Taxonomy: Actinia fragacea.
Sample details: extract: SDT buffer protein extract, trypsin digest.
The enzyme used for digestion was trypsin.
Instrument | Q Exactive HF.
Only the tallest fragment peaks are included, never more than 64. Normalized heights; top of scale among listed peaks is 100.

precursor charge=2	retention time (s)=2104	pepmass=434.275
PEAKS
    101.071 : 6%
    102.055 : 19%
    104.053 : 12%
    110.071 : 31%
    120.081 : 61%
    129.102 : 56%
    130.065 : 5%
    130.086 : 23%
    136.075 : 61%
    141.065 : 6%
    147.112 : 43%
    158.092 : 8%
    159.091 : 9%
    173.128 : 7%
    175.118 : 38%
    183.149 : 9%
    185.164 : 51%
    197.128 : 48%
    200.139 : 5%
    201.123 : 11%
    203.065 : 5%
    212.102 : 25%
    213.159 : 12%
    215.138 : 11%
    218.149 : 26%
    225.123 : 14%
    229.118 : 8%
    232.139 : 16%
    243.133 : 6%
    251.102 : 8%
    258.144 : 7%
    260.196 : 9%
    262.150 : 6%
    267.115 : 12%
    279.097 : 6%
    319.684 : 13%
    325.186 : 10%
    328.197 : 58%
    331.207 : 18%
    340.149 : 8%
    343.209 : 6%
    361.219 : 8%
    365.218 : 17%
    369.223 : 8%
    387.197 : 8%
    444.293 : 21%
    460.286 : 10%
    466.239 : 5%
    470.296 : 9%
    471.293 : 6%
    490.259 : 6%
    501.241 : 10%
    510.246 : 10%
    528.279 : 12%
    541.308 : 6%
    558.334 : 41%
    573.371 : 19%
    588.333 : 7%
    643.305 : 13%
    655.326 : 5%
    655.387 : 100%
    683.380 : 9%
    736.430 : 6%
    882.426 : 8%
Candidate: VLPNIVGR [99%]
Elemental formula: C39H70N12O10
Calculated monoisotopic mass: 866.5338 Da
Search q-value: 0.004
Source protein: Actin-like (LOC116303049, A0A6P8IPH7)
Position in protein: 26-33
Observed mass: 866.535 Da
Fragment assignments: y1 at 175.118; y2 at 232.139; y3 at 331.207; y4 at 444.293; y5 at 558.334; y6 at 655.387; y6^2+ at 328.197; b2 at 213.159; y1-17 at 158.092; y5-17 at 541.308; y6-17^2+ at 319.684; a2 at 185.164; internal-LPN at 325.186